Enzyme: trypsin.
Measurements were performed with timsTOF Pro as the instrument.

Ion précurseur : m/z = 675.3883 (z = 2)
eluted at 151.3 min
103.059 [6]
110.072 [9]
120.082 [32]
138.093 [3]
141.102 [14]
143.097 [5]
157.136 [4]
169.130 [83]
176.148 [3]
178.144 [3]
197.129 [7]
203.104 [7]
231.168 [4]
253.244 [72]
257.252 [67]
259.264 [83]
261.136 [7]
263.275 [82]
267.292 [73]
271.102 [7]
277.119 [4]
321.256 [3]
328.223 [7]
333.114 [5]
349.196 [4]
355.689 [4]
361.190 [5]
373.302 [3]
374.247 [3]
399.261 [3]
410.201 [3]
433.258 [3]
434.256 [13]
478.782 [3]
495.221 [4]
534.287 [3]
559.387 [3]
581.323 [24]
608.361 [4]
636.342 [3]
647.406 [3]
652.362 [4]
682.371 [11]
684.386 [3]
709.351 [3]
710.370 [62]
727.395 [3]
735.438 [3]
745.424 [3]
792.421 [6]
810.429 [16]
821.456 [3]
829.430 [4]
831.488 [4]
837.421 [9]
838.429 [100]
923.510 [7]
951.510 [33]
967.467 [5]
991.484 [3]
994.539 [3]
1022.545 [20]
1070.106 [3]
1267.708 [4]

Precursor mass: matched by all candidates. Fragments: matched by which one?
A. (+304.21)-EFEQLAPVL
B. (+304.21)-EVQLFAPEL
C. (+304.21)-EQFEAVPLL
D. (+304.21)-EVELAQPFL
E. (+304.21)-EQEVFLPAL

A = (+304.21)-EFEQLAPVL. Number of matched b and y ions: 9 for A, 1 for B, 2 for C, 1 for D and 1 for E.

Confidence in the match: high, 99%
Fragment matches:
| m/z | ion |
|---|---|
| 120.082 | Imm-F |
| 231.168 | y2 |
| 328.223 | y3 |
| 399.261 | y4 |
| 434.256 | b1 |
| 581.323 | b2 |
| 682.371 | a3 |
| 710.370 | b3 |
| 810.429 | a4 |
| 838.429 | b4 |
| 923.510 | a5 |
| 951.510 | b5 |
| 1022.545 | b6 |